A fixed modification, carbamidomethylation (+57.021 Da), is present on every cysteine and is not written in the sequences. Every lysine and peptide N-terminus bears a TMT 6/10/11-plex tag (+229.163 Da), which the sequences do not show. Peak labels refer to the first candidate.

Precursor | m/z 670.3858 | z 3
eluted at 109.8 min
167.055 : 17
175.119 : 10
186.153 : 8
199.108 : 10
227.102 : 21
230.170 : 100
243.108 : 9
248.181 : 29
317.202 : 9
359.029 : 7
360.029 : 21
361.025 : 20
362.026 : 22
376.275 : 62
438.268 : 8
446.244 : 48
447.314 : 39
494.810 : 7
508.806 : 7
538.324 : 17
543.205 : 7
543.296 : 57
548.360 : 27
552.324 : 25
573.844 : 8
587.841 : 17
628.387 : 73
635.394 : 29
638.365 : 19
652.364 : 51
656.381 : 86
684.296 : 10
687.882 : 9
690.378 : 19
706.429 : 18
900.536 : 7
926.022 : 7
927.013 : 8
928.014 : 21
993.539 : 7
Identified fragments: y1 376.275, y2 447.314, y3 548.360, y4 635.394, y5 706.429, y8 993.539, b7^2 508.806, b8^2 552.324, b9^2 587.841, b10^2 652.364, b11^2 687.882, b4-NH3 690.378, tag ion 230.170
Top hit: GYRTPVLSAEASTAK, firm
Molecular formula: C83[13C]8H151N21[15N]2O27
Calculated monoisotopic mass: 2008.1359 Da
Mass error: -0.2 ppm
Explained intensity: 42%
Species: Homo sapiens
Observed mass: 2008.136 Da
Order not fixed by the main ion series: G1-L7

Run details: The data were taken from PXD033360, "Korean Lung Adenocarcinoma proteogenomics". Species of origin: Homo sapiens. Sample conditions: material: lung tissue; clinical group: never-smoker lung adenocarcinoma without EGFR or ALK alteration; extract: tryptic peptides, high-pH reversed-phase fraction, global proteome; fraction: 2. Protein digestion was performed with trypsin. Setup: Q Exactive, HCD.